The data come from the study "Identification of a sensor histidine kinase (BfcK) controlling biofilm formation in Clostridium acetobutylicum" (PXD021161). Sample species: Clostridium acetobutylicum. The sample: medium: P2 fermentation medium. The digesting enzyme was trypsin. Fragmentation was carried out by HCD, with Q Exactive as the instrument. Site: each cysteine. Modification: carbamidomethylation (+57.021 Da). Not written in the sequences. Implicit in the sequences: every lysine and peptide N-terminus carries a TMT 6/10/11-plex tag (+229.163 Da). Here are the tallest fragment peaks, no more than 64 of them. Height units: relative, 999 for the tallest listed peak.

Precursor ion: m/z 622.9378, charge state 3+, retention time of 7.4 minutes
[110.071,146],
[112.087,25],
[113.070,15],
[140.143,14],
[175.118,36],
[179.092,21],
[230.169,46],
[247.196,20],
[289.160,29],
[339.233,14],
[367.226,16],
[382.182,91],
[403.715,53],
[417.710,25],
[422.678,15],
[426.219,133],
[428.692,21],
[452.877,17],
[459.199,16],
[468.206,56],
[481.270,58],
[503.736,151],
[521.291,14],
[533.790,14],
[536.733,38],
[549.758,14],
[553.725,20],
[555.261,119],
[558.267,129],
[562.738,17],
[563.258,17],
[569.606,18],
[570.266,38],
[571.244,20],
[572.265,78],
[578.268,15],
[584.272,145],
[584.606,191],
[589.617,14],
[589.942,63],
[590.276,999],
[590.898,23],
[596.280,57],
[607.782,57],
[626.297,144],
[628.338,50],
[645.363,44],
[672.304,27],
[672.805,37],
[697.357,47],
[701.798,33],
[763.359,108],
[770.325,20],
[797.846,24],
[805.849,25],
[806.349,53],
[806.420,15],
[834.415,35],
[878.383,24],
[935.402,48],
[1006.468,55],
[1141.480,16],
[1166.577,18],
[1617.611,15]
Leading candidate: HNFS[Phospho]HGDHAEHGGR 0.99
Error: +0.3 ppm
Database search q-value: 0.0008
Precursor neutral mass: 1865.792 Da
Fragment assignments:
mz,ion
110.071,immonium H
112.087,immonium R-NH3
175.118,y1
230.169,intact tag
289.160,y3
339.233,a1
367.226,b1
382.182,y7^2+
417.710,b5-H3PO4^2+
426.219,y4
459.199,y9-H2O^2+
468.206,y9^2+
481.270,b2
503.736,b7-H3PO4^2+
536.733,y10^2+
555.261,y5
571.244,y11-H3PO4^2+
572.265,b8-H3PO4^2+
590.276,prec-H3PO4^3+
607.782,b9-H3PO4^2+
626.297,y6
628.338,b3
672.304,b10-H3PO4^2+
672.805,b10-H3PO4^2+ isotope
697.357,b4-H3PO4
701.798,y13-H3PO4^2+
763.359,y7
834.415,b5-H3PO4
878.383,y8
935.402,y9
1006.468,b7-H3PO4
1141.480,y11-H3PO4